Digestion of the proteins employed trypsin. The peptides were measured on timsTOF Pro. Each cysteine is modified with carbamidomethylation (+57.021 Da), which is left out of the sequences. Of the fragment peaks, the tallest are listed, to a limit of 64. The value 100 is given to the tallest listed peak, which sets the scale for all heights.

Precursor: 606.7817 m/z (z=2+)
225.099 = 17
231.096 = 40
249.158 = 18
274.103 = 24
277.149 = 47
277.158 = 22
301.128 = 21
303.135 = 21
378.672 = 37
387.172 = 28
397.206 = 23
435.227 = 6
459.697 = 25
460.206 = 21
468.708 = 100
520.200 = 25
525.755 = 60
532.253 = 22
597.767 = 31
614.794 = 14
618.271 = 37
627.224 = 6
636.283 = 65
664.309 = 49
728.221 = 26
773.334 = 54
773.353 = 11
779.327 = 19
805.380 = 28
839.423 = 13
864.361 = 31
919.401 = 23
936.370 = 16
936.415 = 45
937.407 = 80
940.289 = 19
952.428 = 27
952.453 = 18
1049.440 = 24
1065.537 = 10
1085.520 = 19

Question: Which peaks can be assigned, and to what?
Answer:
636.283 → y6+
773.334 → y7+
387.172 → y7++
936.415 → y8+
468.708 → y8++
277.158 → b2+
664.309 → b5+
779.327 → b6+
937.407 → b8+
618.271 → y6-H2O+
459.697 → y8-H2O++
919.401 → b8-H2O+
460.206 → b8-H2O++
249.158 → a2+
597.767 → prec-H2O++
225.099 → int HS
231.096 → int TE
274.103 → int DGT
301.128 → int YH

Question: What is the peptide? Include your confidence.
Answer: YIYHSDGTEK (0.99)

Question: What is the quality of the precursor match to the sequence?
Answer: The m/z calculates to 606.7802, so the error is +2.5 ppm.

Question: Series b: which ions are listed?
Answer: b2, b5, b6 and b8.